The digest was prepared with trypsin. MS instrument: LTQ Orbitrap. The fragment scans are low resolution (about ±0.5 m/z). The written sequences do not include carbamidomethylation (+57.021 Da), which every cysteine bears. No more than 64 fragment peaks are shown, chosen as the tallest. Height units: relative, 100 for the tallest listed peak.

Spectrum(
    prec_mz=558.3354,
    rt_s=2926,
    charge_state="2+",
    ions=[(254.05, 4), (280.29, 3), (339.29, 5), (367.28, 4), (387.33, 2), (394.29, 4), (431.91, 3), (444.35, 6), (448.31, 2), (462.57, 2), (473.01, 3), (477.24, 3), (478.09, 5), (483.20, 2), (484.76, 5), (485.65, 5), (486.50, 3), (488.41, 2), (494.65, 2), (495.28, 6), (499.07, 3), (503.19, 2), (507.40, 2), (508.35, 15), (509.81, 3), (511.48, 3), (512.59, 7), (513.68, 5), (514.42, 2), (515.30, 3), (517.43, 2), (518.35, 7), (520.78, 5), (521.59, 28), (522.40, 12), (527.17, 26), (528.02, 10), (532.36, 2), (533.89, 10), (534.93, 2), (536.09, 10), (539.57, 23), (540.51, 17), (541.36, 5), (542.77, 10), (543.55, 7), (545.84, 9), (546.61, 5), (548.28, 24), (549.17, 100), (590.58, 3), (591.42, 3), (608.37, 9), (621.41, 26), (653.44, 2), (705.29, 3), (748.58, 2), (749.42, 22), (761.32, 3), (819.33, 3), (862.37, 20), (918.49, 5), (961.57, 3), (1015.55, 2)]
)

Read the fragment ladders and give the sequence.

For precursor m/z 558.3354 and charge 2+: neutral mass 1114.656 Da.

Reading from the C-terminal end, the y series starts at water plus a proton (19.018):
y2 280.29: +261.27 = a gap that may be C(+57.02) + T, or F + N, or M(+15.99) + N (this step gives no order)
y3 394.29: +114.00 = N
y4 508.35: +114.06 = N
y5 621.41: +113.06 = L/I
y6 749.42: +128.01 = K/Q
y7 862.37: +112.95 = L/I
y8 961.57: +99.20 = V
From the last y ion to the intact peptide (MH+): 154.09 = a gap that may be G + P (this step gives no order)

Starting from a proton (1.007), the b series reads from the N-terminus:
b(n) 254.05: +253.04 = a gap that may be P + R (this step gives no order)
b(n) 367.28: +113.23 = L/I
b(n) 495.28: +128.00 = K/Q
b(n) 608.37: +113.09 = L/I

Partial sequence: [154.09]VL(K/Q)LNN[261.27]. L is written for L/I.

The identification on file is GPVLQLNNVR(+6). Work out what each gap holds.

154.09 = GP (calculated 154.074)
261.27 = VR(+6) (calculated 261.190)
The whole peptide comes to 1114.655 Da, against 1114.656 measured.

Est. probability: 99%
Peak annotations:
549.17: precursor-H2O++
621.41: y5+
749.42: y6+
862.37: y7+
508.35: y4+
608.37: b6+
495.28: b5+
339.29: a4+
918.49: b9-NH3+
254.05: b3+
394.29: y3+
367.28: b4+
705.29: b7-NH3+
961.57: y8+
819.33: b8-NH3+
280.29: y2+
477.24: b5-H2O+